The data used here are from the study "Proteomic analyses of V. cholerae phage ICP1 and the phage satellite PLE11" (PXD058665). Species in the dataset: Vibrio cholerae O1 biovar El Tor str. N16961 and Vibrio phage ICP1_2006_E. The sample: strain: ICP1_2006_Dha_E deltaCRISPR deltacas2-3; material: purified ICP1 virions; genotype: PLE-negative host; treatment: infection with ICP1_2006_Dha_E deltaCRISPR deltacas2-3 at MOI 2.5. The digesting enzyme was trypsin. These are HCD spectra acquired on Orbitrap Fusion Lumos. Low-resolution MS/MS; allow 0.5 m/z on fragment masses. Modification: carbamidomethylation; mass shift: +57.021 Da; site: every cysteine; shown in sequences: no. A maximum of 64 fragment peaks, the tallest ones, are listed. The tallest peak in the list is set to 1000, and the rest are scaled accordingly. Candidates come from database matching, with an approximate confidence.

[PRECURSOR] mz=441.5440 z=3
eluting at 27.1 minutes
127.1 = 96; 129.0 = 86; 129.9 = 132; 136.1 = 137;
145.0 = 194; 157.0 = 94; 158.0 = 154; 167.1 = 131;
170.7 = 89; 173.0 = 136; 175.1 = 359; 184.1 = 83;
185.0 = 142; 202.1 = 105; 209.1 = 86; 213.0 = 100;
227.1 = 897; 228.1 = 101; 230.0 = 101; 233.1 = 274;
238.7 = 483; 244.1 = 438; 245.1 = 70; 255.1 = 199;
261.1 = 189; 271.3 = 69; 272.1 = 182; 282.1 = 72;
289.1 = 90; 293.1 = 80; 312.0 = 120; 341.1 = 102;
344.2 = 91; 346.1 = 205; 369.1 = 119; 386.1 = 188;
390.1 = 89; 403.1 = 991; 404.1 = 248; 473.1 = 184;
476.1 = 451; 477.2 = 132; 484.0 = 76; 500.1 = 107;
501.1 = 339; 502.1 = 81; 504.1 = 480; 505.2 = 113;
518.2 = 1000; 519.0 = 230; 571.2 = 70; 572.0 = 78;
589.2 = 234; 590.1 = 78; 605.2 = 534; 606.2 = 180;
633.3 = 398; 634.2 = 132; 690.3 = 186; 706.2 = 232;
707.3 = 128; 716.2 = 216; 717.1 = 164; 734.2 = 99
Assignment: SRPYETADGGNR - 99%
PTMs: none
Elemental formula: C53H83N19O21
Calculated monoisotopic mass: 1321.6011 Da
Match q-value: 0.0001
From protein: Uncharacterized protein ORF127 (ORF127, F1D1F0)
Location: 170-181
Measured neutral mass: 1321.610 Da
Matched peaks: y1 = 175.1, y2 = 289.1, y2++ = 145.0, y3 = 346.1, y4 = 403.1, y4++ = 202.1, y5 = 518.2, y6 = 589.2, y7 = 690.3, b2 = 244.1, b3 = 341.1, b4 = 504.1, b5 = 633.3, b6 = 734.2, y1-NH3 = 158.0, y4-NH3 = 386.1, y5-H2O = 500.1, y5-NH3 = 501.1, y6-H2O = 571.2, b2-NH3 = 227.1, immonium Y = 136.1, y4 isotope = 404.1, y5-NH3 isotope = 502.1, b4 isotope = 505.2, y5 isotope = 519.0, y6 isotope = 590.1, b5 isotope = 634.2